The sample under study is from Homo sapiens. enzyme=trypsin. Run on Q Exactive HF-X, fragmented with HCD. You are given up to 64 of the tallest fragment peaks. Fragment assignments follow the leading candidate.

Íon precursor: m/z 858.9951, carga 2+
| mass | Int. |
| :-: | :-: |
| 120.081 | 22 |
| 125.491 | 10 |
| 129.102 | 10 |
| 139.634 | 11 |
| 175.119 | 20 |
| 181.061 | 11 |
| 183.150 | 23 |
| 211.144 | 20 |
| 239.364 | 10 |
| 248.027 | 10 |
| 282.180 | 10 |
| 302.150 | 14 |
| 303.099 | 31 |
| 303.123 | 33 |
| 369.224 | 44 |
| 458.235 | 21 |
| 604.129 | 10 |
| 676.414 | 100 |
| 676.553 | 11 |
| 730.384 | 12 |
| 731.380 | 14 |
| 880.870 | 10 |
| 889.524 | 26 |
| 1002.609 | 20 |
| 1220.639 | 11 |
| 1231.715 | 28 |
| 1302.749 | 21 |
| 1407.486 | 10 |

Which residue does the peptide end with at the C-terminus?
R, that is, arginine.

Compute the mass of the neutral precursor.
Result 1715.976 Da; calc: (m/z − 1.00728) × 2.

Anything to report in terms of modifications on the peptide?
Modifications to report: none.

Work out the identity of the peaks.
* 676.414 = y6
* 369.224 = y3
* 1231.715 = y11
* 889.524 = y8
* 183.150 = int. PL-CO
* 120.081 = immonium F
* 1302.749 = y12
* 211.144 = int. PL
* 1002.609 = y9
* 175.119 = y1
* 302.150 = b3
* 282.180 = int. PLA

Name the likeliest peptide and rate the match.
GFPLATQLNVPPLPPR [firm]